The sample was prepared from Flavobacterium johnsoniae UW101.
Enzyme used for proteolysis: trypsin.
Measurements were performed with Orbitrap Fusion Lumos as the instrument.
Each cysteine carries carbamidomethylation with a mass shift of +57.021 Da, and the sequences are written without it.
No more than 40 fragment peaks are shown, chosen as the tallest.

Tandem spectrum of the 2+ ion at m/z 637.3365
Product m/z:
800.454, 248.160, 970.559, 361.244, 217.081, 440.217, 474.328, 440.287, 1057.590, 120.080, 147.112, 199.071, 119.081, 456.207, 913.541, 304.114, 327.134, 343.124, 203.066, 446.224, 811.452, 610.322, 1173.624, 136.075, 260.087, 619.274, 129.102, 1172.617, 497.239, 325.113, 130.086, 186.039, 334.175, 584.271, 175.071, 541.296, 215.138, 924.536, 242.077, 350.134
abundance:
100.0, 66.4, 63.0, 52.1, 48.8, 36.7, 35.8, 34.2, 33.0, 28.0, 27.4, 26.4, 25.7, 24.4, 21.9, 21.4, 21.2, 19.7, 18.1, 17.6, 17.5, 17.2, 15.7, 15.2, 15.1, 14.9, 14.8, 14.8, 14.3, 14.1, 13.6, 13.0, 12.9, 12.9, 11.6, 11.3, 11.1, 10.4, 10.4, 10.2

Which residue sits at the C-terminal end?
K (lysine).

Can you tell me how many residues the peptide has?
It contains 11 residues.

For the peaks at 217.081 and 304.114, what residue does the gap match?
They sit 87.033 apart, and that matches serine (S) (residue mass 87.032).

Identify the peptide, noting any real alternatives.
TN[+0.9840]SGLYYIITK [confident, 99%]

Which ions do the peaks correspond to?
| m/z | ion |
|---|---|
| 147.11 | y1 |
| 248.16 | y2 |
| 361.24 | y3 |
| 474.33 | y4 |
| 800.45 | y6 |
| 913.54 | y7 |
| 970.56 | y8 |
| 1057.59 | y9 |
| 1172.62 | y10 |
| 217.08 | b2 |
| 304.11 | b3 |
| 129.10 | y1-H2O |
| 130.09 | y1-NH3 |
| 199.07 | b2-H2O |
| 343.12 | b4-H2O |
| 456.21 | b5-H2O |
| 619.27 | b6-H2O |
| 175.07 | int(N[+0.9840]S-CO) |
| 203.07 | int(N[+0.9840]S) |
| 215.14 | int(IT) |
| 242.08 | int(N[+0.9840]SG-H2O) |
| 260.09 | int(N[+0.9840]SG) |
| 327.13 | int(YY) |
| 334.18 | int(GLY) |
| 440.22 | int(LYY) |
| 497.24 | int(GLYY) |
| 136.08 | immonium Y |
| 1173.62 | y10 iso1 |

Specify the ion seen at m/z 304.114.
At m/z 304.114 the ion is b3, which denotes the first 3 residues (TNS), charge 1+.

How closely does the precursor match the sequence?
Error -1.4 ppm vs. calculated m/z 637.3374.

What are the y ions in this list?
y1, y2, y3, y4, y6, y7, y8, y9 and y10.

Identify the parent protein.
Peptidyl-prolyl cis-trans isomerase (Fjoh_4997, A5F9W9), residues 49 to 59.